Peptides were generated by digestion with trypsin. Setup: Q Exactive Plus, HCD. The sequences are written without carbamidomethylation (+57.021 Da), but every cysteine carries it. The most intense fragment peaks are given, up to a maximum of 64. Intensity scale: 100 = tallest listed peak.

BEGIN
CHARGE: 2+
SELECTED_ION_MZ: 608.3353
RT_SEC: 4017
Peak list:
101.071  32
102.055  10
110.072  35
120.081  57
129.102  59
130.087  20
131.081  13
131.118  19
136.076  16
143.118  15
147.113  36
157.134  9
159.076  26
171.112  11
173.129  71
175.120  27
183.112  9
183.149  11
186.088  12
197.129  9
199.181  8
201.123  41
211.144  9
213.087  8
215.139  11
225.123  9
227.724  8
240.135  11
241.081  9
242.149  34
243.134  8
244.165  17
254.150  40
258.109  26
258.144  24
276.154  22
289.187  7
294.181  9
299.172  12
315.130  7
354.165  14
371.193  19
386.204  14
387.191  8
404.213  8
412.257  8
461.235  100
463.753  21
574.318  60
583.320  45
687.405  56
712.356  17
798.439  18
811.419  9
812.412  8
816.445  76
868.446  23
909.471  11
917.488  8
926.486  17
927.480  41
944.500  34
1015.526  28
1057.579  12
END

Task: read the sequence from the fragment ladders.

A precursor at m/z 608.3353 with charge 2+ means a neutral mass of 1214.656 Da.

y fragments, read from the C-terminus, starting with one water and one proton (19.018):
y1 147.113: +128.095 = K
y2 276.154: +129.041 = E
y3 404.213: +128.059 = Q
y4 461.235: +57.022 = G
y5 574.318: +113.083 = L/I
y6 687.405: +113.087 = L/I
y7 816.445: +129.040 = E
y8 944.500: +128.055 = Q
y9 1057.579: +113.079 = L/I
The gap from the last y ion to the whole peptide (MH+) is 158.08, which corresponds to possibly A + S, or G + T

Sequence with mass gaps: <158.08>LQELLGQEK. L = Leu or Ile.

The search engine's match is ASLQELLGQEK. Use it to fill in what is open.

158.08: AS, 158.069 by calculation
Peptide mass: 1214.651 Da (calculated).

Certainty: confident
Explained peaks:
101.071 immonium Q
102.055 immonium E
129.102 y1-H2O
130.087 y1-NH3
131.081 a2
143.118 internal-LG-CO
147.113 y1
159.076 b2
171.112 internal-LG
173.129 internal-SL-CO
183.112 internal-SL-H2O
186.088 internal-GQ
201.123 internal-SL
215.139 internal-EL-CO
225.123 internal-EL-H2O
242.149 internal-LQ
243.134 internal-EL
244.165 a3
254.150 b3-H2O
258.109 internal-QE
258.144 y2-H2O
276.154 y2
299.172 internal-LGQ
315.130 internal-GQE
371.193 internal-LQE
386.204 y3-H2O
387.191 y3-NH3
404.213 y3
412.257 internal-LLGQ
461.235 y4
463.753 y8-H2O 2+
574.318 y5
687.405 y6
798.439 y7-H2O
816.445 y7
926.486 y8-H2O
927.480 y8-NH3
944.500 y8
1057.579 y9